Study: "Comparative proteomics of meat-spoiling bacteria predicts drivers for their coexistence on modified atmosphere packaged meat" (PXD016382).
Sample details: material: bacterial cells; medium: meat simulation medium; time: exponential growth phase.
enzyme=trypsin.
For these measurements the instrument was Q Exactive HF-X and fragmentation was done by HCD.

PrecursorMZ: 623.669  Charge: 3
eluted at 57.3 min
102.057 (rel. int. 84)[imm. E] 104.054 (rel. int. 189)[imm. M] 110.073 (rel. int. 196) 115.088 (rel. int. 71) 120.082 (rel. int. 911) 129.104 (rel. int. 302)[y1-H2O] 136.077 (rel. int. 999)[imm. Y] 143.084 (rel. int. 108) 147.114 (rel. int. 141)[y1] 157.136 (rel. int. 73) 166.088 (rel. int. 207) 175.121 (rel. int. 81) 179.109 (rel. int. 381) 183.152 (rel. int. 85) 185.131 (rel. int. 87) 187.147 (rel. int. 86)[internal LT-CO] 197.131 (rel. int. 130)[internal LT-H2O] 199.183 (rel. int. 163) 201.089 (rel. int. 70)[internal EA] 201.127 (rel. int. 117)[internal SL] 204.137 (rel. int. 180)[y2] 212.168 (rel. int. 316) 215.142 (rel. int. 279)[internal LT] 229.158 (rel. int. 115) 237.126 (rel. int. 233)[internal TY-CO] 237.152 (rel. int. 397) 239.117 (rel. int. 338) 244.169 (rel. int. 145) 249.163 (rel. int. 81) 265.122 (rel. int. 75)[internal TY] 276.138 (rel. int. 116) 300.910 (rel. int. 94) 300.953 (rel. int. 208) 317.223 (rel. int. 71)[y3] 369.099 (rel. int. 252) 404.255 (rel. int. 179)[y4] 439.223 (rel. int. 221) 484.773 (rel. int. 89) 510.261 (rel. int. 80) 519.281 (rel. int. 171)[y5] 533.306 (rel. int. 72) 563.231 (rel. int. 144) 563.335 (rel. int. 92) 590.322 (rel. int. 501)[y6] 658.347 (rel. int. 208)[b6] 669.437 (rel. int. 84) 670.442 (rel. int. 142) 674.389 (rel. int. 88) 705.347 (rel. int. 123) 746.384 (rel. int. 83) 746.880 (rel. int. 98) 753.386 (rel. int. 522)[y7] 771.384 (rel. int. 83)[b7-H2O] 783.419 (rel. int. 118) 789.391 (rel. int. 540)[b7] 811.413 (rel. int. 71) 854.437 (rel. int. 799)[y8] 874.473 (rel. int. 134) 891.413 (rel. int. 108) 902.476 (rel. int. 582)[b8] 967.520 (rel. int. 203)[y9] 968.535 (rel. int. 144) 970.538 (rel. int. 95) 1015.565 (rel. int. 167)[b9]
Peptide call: KLTN(deam)EAMLITYADSLGK (prob. 90%)
PTMs: deamidation on N4; Monoisotopic mass: 1867.9601 Da; Matched intensity: 52%; Bonds covered: 11 of 16; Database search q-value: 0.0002; Stretches of unproven order: K1-A6